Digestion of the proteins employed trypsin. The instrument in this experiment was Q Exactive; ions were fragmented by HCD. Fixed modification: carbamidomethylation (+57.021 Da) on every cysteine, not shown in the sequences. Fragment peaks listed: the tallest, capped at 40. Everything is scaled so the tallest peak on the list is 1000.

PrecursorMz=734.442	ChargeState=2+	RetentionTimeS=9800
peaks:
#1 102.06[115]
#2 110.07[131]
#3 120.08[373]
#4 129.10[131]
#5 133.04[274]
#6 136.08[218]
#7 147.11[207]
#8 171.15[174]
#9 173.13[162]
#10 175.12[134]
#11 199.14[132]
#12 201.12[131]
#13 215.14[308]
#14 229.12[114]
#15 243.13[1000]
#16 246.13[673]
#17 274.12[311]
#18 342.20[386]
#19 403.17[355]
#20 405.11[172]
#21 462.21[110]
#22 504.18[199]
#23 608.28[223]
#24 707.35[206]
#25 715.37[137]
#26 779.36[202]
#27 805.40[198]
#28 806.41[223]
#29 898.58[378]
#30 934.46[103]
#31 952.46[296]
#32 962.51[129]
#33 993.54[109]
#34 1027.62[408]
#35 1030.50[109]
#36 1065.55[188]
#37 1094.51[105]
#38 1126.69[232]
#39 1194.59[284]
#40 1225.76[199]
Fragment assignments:
147.11: y1
898.58: y8
1027.62: y9
1126.69: y10
1225.76: y11
243.13: b2
342.20: b3
129.10: y1-H2O
215.14: a2
102.06: E immonium
Peptide: IEVVEGLQVQILK
ID confidence: 90%
Runners-up: -
Theoretical neutral mass: 1466.8708 Da
Matched intensity: 35%
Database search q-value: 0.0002
Source protein: RING-type E3 ubiquitin transferase (RNF123, A0A8V1A7T1)
Position in protein: 498-510
Taxon: Gallus gallus
Observed mass: 1466.869 Da
Order not fixed by the main ion series: I1-E2, G6-L12
Probably mixed in: CLELFTELAEDK, 2+, precursor 734.35. Ions: b2 274.12, b3 403.17, y7 805.40, y8 952.46, y9 1065.55, y10 1194.59